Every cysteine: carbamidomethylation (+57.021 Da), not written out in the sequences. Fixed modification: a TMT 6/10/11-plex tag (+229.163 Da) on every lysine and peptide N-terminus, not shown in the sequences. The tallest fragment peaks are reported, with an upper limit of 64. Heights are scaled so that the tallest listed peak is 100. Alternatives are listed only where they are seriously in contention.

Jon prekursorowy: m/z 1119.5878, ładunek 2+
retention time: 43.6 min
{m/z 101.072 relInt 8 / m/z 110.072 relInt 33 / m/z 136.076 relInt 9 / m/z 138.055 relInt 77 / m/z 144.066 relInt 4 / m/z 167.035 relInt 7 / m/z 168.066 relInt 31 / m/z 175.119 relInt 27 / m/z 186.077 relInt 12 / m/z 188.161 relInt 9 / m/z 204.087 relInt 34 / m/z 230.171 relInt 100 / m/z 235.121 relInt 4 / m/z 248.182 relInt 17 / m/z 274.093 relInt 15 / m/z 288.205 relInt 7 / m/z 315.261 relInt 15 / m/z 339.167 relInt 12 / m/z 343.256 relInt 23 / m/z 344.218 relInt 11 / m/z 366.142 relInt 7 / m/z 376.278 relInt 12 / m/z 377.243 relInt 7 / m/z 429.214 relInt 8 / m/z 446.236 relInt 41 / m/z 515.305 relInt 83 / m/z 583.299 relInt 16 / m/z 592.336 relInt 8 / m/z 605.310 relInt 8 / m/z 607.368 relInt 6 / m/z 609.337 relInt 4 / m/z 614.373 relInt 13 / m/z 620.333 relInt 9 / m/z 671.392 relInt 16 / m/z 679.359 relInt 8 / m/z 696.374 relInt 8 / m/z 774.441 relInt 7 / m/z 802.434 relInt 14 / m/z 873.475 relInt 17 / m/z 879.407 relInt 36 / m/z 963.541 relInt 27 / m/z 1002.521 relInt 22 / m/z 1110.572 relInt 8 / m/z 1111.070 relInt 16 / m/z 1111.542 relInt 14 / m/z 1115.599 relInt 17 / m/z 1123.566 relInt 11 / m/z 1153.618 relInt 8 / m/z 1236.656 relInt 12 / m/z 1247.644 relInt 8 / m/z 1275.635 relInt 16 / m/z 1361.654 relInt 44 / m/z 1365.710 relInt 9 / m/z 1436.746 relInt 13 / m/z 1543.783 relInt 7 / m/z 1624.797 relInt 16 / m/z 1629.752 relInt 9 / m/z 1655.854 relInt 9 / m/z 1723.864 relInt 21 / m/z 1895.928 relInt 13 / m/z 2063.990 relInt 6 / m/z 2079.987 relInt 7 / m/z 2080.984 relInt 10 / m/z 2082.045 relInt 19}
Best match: LGDVGMAELCPGLLHPSSR
Conf.: secure, 99%
Mods: only the fixed ones
Share of listed intensity explained: 58%
Bonds covered: 13 of 18
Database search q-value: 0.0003
Protein: Ribonuclease inhibitor (RNH1, P13489)
Position in protein: 239-257
Organism: Homo sapiens
Neutral mass: 2237.161 Da
Labelled peaks: immonium H (110.072); y1 (175.119); whole tag (230.171); HP internal (235.121); a1 (315.261); b1 (343.256); y4-NH3 (429.214); y4 (446.236); b3 (515.305); y5 (583.299); b4 (614.373); b5 (671.392); y6-NH3 (679.359); y6 (696.374); a6 (774.441); b6 (802.434); b7 (873.475); y9 (963.541); b8 (1002.521); parent-H2O^2+ (1110.572); parent-NH3^2+ (1111.070); b9 (1115.599); y10 (1123.566); y11 (1236.656); a10 (1247.644); b10 (1275.635); y12 (1365.710); y13 (1436.746); y15 (1624.797); b14 (1655.854); y16 (1723.864); y18 (1895.928)

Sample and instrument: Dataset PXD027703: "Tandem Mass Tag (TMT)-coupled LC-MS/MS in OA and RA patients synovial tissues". The sample material stems from Homo sapiens. Experimental condition: run type: fraction series; material: synovial tissue; mixed groups: rheumatoid arthritis pools and osteoarthritis pools; extract: high pH reversed-phase peptide fraction. enzyme=trypsin. Acquired on Q Exactive with HCD.